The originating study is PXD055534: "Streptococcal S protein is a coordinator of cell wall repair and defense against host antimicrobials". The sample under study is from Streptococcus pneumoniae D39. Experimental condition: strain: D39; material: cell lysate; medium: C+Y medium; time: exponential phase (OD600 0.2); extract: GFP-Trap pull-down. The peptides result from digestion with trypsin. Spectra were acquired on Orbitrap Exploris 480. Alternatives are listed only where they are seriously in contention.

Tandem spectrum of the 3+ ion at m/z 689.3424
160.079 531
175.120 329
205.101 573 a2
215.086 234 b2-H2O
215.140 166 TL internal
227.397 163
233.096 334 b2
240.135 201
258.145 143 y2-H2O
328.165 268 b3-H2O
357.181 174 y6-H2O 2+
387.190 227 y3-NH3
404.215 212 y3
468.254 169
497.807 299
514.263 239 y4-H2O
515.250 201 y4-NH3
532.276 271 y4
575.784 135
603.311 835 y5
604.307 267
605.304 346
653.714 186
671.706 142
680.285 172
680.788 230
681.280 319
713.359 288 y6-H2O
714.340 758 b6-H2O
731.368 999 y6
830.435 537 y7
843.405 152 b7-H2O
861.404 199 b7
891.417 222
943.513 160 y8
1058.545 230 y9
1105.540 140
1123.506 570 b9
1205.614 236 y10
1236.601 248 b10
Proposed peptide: MTLEEKEFDLVQAQQEK (confidence 99%)
PTMs: none
Molecular formula: C89H144N22O32S
Bonds covered: 9 of 16
Source protein: Endonuclease MutS2 (mutS2, Q04M67)
Residues: 664-680
Observed mass: 2065.005 Da
Order not fixed by the main ion series: M1-T2, L3-E7, Q15-K17